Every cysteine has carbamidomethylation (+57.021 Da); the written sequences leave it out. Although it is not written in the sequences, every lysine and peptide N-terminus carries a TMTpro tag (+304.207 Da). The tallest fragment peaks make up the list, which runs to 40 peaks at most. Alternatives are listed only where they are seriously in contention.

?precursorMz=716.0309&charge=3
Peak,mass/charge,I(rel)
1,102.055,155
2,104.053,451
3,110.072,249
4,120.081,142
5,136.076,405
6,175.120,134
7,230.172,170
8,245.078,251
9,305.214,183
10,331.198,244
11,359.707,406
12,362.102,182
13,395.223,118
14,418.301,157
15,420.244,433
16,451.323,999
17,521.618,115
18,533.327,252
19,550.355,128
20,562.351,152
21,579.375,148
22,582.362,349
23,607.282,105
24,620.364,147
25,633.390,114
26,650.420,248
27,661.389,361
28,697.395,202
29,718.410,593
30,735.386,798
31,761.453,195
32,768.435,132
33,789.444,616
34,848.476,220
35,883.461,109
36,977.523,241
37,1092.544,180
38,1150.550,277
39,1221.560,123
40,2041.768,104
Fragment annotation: immonium M (104.053), cleaved tag (305.214), internal-MDD (362.102), b1 (420.244), y1 (451.323), b2 (533.327), y2 (582.362), a3 (633.390), b3 (661.389), y3 (697.395), b4 (718.410), a5 (761.453), y4 (768.435), b5 (789.444), y5 (883.461), b8 (1150.550)
Sequence: DLQGAMDDLDADMK
Conf.: confident
Alternative assignments: -
Modified residues: only the fixed ones; Calculated monoisotopic mass: 2145.0579 Da; Share of listed intensity explained: 51%; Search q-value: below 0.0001; Source protein: Utrophin (Utrn, E9Q6R7); Protein positions: 2693-2706; Protein's organism: Mus musculus; Observed mass: 2145.071 Da; Residues whose order the peaks leave open: M6-D8
Probably mixed in: SIDDLEDELYAQK, 3+, precursor 716.38. Ions: b3 (620.364), y3 (650.420), b4 (735.386), b5 (848.476), b6 (977.523), b7 (1092.544)

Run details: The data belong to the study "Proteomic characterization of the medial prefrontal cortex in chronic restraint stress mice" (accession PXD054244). Material from Mus musculus was analysed. Experimental condition: material: medial prefrontal cortex. The peptides come from proteins digested with trypsin. Data were collected on Orbitrap Fusion Lumos.